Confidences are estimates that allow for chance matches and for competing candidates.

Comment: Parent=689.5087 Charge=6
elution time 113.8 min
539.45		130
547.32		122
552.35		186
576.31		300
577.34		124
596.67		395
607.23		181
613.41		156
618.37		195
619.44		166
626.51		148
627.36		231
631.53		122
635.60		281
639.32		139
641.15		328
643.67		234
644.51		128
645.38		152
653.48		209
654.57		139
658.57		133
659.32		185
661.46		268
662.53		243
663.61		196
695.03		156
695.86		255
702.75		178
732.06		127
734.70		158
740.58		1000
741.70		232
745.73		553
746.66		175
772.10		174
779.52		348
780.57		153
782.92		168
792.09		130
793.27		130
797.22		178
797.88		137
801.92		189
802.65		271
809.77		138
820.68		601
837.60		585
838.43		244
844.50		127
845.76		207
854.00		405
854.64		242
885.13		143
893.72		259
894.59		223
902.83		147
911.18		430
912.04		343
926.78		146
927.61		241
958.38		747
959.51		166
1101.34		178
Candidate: LM(+15.99)SDDWSTERPFTGFQLGDILNIQAEVSTENHVPLR 0.90
Modifications: oxidation on M2 | Calculated mass: 4131.0008 Da | Intensity explained: 14% | Cleavages seen: 5 of 35 | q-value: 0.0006 | Organism: Gallus gallus
Ion assignments:
- 958.38: b16^2
- 820.68: b14^2
- 854.00: y15^2
- 576.31: y10^2
- 792.09: b13^2

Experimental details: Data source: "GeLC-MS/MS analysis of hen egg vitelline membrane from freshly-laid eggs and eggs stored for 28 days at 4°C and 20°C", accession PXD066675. Taxonomy: Gallus gallus. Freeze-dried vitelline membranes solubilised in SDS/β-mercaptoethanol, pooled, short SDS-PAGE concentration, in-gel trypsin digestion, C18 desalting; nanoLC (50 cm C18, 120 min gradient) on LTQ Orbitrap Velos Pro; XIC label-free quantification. Conditions of this sample: strain: Lohmann Tradition laying hens; material: egg vitelline membrane; time: 28 days storage; treatment: storage at 20 °C. Digestion of the proteins employed trypsin. The measurements were made on LTQ Orbitrap Velos. Expect fragment mass errors of up to 0.5 m/z.